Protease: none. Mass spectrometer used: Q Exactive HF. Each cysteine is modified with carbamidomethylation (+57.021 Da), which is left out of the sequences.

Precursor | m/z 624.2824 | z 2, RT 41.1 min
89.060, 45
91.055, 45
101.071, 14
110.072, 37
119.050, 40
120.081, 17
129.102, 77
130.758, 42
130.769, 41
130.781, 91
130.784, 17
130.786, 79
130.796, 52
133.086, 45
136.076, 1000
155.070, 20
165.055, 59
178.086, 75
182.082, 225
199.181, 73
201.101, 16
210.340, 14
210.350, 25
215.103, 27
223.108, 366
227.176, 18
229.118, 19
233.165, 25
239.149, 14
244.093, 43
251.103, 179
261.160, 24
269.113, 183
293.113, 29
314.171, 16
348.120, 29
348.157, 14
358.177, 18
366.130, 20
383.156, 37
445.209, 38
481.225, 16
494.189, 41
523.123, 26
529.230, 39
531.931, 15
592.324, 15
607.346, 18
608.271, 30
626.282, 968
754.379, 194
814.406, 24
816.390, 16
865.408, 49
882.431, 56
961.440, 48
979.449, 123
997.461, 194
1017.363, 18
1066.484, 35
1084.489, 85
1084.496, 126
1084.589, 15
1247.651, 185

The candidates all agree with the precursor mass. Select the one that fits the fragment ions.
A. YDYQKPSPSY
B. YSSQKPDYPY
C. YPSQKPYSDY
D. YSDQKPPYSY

D

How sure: very strong, 99%
Labelled peaks: [(101.071, "imm. Q"), (136.076, "imm. Y"), (182.082, "y1"), (223.108, "a2"), (244.093, "internal DQ"), (251.103, "b2"), (269.113, "y2"), (348.120, "b3-H2O"), (348.157, "internal PYS"), (358.177, "internal PPY"), (366.130, "b3"), (445.209, "internal PPYS"), (481.225, "b8-H2O^2"), (494.189, "b4"), (529.230, "y4"), (608.271, "y5-H2O"), (626.282, "y5"), (754.379, "y6"), (816.390, "b7"), (865.408, "y7-NH3"), (882.431, "y7"), (961.440, "b8-H2O"), (979.449, "b8"), (997.461, "y8"), (1066.484, "b9"), (1084.496, "y9")]